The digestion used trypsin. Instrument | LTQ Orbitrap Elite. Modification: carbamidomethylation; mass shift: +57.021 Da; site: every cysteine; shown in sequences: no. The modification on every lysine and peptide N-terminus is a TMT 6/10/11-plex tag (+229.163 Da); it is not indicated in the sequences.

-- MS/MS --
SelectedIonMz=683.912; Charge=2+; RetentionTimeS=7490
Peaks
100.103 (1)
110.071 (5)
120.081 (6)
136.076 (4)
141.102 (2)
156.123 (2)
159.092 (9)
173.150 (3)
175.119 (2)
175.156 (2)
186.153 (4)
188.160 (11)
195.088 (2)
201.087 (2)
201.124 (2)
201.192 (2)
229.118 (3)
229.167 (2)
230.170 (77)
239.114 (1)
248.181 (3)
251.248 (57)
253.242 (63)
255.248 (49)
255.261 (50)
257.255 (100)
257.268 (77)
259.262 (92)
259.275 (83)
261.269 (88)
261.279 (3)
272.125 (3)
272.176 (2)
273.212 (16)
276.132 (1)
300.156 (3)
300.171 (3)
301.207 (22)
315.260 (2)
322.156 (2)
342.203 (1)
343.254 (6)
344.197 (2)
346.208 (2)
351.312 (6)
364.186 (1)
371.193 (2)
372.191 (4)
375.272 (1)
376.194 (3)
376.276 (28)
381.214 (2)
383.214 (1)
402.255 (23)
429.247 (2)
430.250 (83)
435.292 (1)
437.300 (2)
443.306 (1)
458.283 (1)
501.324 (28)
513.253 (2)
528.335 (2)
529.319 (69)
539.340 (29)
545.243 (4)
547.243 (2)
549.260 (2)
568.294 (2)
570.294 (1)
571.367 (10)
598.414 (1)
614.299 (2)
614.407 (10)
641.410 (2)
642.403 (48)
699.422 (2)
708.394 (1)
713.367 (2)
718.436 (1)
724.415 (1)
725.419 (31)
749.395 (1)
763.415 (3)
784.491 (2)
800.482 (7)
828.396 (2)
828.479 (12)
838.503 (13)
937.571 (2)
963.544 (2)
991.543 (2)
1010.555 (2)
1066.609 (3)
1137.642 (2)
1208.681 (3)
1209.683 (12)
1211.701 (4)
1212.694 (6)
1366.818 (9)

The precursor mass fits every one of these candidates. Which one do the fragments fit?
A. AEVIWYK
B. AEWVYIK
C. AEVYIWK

Answer A: AEVIWYK.

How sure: 99%
Identified fragments: [(136.076, "Y immonium"), (159.092, "W immonium"), (230.170, "cleaved tag"), (273.212, "a1"), (301.207, "b1"), (342.203, "EVI internal"), (376.276, "y1"), (402.255, "a2"), (430.250, "b2"), (501.324, "a3"), (529.319, "b3"), (539.340, "y2"), (614.407, "a4"), (642.403, "b4"), (708.394, "y3-NH3"), (725.419, "y3"), (800.482, "a5"), (828.479, "b5"), (838.503, "y4"), (937.571, "y5"), (991.543, "b6"), (1066.609, "y6"), (1366.818, "precursor")]